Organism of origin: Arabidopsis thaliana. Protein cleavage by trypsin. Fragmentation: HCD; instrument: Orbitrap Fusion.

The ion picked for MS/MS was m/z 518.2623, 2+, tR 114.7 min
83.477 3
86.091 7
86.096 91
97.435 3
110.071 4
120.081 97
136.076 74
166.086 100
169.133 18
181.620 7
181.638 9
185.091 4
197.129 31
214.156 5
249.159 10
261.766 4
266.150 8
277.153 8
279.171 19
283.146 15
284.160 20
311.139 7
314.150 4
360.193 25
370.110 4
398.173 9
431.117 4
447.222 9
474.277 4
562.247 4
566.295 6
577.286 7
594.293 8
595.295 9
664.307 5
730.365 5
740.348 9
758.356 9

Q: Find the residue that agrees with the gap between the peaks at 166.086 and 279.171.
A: They sit 113.085 apart, and that matches leucine or isoleucine (L/I) (residue mass 113.084).

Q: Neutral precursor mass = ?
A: 1034.510 Da, calculated as (m/z − 1.00728) × 2.

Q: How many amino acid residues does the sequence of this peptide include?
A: 8 residues in total.

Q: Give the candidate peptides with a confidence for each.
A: YFSPVYLF
Match confidence: 95%

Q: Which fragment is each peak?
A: y1 (166.086); y2 (279.171); b2 (311.139); b3 (398.173); b5 (594.293); a2 (283.146); a5 (566.295); internal-PV-28 (169.133); internal-SP (185.091); internal-PV (197.129); internal-YL-28 (249.159); internal-SPV-18 (266.150); internal-YL (277.153); internal-SPV (284.160); internal-PVY (360.193); internal-SPVY (447.222); imm(L/I) (86.096); imm(F) (120.081); imm(Y) (136.076)

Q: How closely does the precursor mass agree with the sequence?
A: The calculated m/z is 518.2629, so the error is -1.2 ppm.